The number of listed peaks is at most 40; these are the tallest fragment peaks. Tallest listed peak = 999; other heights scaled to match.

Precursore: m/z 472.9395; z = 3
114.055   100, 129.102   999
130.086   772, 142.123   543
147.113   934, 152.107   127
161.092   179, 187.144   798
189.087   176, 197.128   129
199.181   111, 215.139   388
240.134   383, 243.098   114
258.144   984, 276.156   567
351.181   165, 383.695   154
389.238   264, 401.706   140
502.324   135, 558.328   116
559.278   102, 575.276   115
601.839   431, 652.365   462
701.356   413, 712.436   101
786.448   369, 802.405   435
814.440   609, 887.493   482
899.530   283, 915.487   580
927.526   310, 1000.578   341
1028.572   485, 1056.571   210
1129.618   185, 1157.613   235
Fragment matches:
147.11 y1
276.16 y2
389.24 y3
502.32 y4
558.33 y9++
601.84 y10++
652.37 y11++
215.14 b2
915.49 b8
1028.57 b9
129.10 y1-H2O
130.09 y1-NH3
258.14 y2-H2O
197.13 b2-H2O
187.14 a2
887.49 a8
1000.58 a9
161.09 TS-CO internal
189.09 TS internal
Candidate sequences:
- ITSTERVQLLEK	firm
PTMs: none | Chemical formula: C61H109N17O21 | Calculated mass: 1415.7984 Da | Error: -1.2 ppm | Explained intensity: 64% | Bonds covered: 7 of 11 | Order taken from the database: T4-Q8

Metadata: The sample: run type: standard. Note that fragmentation was by HCD. Sample: chemically synthesised peptides.